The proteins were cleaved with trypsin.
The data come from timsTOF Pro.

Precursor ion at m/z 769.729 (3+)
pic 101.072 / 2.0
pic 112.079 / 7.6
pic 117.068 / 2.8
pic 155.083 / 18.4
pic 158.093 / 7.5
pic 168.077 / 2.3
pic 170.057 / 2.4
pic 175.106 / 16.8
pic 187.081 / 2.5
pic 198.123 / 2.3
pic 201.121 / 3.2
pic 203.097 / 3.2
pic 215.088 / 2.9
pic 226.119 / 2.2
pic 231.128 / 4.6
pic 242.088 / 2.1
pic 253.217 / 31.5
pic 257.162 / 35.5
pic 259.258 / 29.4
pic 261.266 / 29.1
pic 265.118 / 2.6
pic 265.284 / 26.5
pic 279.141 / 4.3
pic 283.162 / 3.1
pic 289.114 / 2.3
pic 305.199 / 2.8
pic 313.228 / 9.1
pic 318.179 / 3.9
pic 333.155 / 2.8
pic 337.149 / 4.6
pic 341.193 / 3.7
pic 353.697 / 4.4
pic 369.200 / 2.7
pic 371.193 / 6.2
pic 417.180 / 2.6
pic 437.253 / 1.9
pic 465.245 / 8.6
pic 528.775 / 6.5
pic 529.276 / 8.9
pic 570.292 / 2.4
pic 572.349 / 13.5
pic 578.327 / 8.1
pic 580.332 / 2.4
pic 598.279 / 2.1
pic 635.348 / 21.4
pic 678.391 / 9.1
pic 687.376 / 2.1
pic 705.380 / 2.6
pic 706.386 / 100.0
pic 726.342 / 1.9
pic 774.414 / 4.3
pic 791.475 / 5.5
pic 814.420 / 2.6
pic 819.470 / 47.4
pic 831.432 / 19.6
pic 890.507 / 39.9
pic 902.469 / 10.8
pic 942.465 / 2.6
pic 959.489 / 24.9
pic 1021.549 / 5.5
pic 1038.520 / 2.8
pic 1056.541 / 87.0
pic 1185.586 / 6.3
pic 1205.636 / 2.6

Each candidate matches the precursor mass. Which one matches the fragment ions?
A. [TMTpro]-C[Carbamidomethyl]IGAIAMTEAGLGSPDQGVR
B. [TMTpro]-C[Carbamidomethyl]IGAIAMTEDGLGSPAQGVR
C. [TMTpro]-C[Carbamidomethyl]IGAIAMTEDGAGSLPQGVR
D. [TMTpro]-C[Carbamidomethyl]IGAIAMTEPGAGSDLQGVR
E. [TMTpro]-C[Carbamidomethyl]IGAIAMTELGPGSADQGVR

The answer is D. In terms of matched b and y ions, the counts are 10 for A, 10 for B, 10 for C, 16 for D and 10 for E.

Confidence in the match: firm, 99%
Annotated peaks:
m/z 572.349: y5
m/z 687.376: y6
m/z 774.414: y7
m/z 831.432: y8
m/z 902.469: y9
m/z 959.489: y10
m/z 1056.541: y11
m/z 528.775: y11 2+
m/z 1185.586: y12
m/z 465.245: b1
m/z 578.327: b2
m/z 635.348: b3
m/z 706.386: b4
m/z 819.470: b5
m/z 890.507: b6
m/z 1021.549: b7
m/z 158.093: y1-NH3
m/z 257.162: y2-NH3
m/z 942.465: y10-NH3
m/z 1038.520: y11-H2O
m/z 437.253: a1
m/z 678.391: a4
m/z 791.475: a5
m/z 155.083: int. PG
m/z 226.119: int. PGA
m/z 101.072: immonium Q